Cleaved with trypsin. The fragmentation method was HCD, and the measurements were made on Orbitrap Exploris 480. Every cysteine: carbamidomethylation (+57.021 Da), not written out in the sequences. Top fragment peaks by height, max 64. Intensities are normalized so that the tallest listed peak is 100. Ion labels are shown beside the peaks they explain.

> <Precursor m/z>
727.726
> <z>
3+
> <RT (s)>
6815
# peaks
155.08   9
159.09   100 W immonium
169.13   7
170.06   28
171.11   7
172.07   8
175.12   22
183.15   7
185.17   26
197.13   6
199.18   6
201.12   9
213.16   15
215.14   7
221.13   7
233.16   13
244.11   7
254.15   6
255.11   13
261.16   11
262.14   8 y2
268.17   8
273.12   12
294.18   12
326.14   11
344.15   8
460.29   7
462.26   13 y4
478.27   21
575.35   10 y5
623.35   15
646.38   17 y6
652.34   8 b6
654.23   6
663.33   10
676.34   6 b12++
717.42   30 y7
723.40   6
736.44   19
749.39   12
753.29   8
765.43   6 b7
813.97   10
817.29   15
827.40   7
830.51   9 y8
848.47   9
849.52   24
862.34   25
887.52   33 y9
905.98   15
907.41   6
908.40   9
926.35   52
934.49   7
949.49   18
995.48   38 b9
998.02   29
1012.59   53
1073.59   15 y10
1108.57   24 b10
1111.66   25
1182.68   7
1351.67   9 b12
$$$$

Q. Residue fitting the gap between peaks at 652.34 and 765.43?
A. The separation is 113.09, consistent with leucine or isoleucine (L/I) at residue mass 113.08.

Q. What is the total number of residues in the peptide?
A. Residues: 20.

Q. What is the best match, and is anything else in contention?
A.
  TSVLHNIDDIWGIAALTVDK [very high]